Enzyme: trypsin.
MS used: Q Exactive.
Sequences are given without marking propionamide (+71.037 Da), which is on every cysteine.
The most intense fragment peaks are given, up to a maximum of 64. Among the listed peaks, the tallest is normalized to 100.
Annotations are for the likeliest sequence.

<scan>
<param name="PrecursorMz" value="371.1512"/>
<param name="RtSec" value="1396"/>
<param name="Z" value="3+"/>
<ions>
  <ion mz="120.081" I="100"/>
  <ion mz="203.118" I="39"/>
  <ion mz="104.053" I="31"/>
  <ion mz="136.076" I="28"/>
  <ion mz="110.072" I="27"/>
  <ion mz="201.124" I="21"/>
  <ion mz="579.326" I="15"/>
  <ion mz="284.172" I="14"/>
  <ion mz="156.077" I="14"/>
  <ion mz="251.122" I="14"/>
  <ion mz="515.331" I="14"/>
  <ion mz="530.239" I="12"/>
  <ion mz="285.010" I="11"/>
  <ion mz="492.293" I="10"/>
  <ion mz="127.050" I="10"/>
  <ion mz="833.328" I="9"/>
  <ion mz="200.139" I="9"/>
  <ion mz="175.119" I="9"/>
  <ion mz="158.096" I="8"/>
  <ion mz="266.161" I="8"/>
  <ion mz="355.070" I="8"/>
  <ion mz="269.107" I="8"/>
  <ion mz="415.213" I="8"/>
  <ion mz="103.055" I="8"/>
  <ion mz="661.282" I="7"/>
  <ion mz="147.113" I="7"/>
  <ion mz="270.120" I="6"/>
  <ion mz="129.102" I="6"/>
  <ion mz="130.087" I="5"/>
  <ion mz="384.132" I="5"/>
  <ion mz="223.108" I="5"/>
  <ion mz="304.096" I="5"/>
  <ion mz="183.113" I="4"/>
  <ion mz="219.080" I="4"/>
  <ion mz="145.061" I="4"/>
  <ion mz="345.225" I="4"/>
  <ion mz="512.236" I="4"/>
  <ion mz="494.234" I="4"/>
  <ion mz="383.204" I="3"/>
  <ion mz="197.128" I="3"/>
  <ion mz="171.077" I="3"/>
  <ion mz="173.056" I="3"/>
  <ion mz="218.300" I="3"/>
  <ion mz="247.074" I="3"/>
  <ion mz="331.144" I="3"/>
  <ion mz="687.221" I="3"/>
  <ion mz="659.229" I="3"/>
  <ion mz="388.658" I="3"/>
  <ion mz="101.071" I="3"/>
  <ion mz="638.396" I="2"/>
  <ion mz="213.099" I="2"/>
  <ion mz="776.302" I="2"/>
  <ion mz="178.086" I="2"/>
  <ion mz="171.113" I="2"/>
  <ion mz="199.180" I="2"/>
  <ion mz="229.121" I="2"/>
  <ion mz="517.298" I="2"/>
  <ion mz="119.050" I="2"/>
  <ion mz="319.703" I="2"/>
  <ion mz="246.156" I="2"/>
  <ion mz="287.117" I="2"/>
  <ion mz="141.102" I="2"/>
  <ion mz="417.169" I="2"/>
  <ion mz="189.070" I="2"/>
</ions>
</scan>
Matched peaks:
147.113	y1 +K
284.172	y2 +H
415.213	y3 +M
530.239	y4 +D
661.282	y5 +M
331.144	y5++
776.302	y6 +D
388.658	y6++
833.328	y7 +G
417.169	y7++
129.102	y1-H2O
130.087	y1-NH3
266.161	y2-H2O
251.122	a2
145.061	internal-GD-CO
173.056	internal-GD
189.070	internal-MG
219.080	internal-DM-CO
247.074	internal-DM
269.107	internal-MH
304.096	internal-MGD
384.132	internal-DMH
104.053	Imm-M
110.072	Imm-H
120.081	Imm-F
Best candidate: FMGDMDMHK - 0.99
Modified residues: none | Monoisotopic mass: 1110.4297 Da | Matched intensity: 51% | Cleavages seen: 7 of 8 | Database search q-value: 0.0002 | Measured neutral mass: 1110.432 Da | Residues whose order the peaks leave open: F1-M2